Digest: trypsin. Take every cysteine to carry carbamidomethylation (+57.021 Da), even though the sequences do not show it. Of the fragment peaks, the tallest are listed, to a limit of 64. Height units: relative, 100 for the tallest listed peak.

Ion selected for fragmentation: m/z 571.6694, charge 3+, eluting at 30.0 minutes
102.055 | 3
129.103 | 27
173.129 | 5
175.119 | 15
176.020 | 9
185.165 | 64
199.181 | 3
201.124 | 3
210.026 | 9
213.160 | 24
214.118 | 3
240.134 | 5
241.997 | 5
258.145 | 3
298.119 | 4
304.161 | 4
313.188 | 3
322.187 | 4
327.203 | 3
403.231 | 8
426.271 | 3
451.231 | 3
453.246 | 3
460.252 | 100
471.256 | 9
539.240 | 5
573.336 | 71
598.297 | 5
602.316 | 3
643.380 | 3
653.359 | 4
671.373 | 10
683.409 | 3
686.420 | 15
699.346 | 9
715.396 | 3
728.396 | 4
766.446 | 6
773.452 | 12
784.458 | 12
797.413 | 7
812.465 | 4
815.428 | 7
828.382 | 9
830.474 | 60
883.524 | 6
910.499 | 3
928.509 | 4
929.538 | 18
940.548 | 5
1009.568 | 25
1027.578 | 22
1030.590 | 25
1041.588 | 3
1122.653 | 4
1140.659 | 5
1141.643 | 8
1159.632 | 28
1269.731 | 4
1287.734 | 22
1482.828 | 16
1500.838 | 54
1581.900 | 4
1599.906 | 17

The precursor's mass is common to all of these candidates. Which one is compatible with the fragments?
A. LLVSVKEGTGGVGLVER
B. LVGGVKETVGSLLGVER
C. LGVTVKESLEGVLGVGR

B - LVGGVKETVGSLLGVER. b and y ion matches: 7 for A, 23 for B and 2 for C.

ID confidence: secure
Assigned peaks: 175.119 y1+, 304.161 y2+, 403.231 y3+, 460.252 y4+, 573.336 y5+, 686.420 y6+, 773.452 y7+, 830.474 y8+, 929.538 y9+, 1030.590 y10+, 1159.632 y11+, 1287.734 y12+, 1500.838 y15+, 1599.906 y16+, 213.160 b2+, 327.203 b4+, 426.271 b5+, 683.409 b7+, 784.458 b8+, 883.524 b9+, 940.548 b10+, 1027.578 b11+, 1140.659 b12+, 812.465 y8-H2O+, 1482.828 y15-H2O+, 1581.900 y16-H2O+, 766.446 b8-H2O+, 1009.568 b11-H2O+, 1122.653 b12-H2O+, 185.165 a2+, 173.129 internal-TV-CO, 201.124 internal-TV, 214.118 internal-VGG, 240.134 internal-KE-H2O, 258.145 internal-KE, 313.188 internal-VGGV, 102.055 imm E